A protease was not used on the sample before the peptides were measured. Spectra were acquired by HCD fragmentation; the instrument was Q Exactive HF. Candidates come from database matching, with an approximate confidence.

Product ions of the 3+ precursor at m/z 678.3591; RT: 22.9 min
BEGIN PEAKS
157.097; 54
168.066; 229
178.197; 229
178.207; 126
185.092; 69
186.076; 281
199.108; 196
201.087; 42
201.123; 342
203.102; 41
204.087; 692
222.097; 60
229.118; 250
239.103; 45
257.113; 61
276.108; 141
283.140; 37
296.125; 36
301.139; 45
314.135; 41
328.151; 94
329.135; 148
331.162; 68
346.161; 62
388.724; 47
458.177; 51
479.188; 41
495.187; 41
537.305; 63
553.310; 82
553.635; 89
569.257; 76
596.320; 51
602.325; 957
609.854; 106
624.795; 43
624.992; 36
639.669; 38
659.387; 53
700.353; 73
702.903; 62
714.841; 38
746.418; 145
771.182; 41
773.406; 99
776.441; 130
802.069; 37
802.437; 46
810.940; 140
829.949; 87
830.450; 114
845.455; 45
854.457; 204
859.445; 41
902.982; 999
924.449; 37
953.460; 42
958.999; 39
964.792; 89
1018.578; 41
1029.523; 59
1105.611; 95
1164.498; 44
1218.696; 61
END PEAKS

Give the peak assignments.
{"y7": 776.441, "y7++": 388.724, "y10": 1018.578, "y11": 1105.611, "y11++": 553.310, "y12": 1218.696, "y12++": 609.854, "y13++": 659.387, "y14++": 702.903, "y15++": 746.418, "y16++": 810.940, "y17++": 854.457, "y18++": 902.982, "y18+++": 602.325, "b2": 229.118, "y17-H2O++": 845.455, "y19-NH3++": 958.999, "a2": 201.123, "int EPS-H2O": 296.125, "int EPS": 314.135}

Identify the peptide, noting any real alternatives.
VEPSESSVLSGGKPGPHKIQ
ID confidence: almost certain, 99%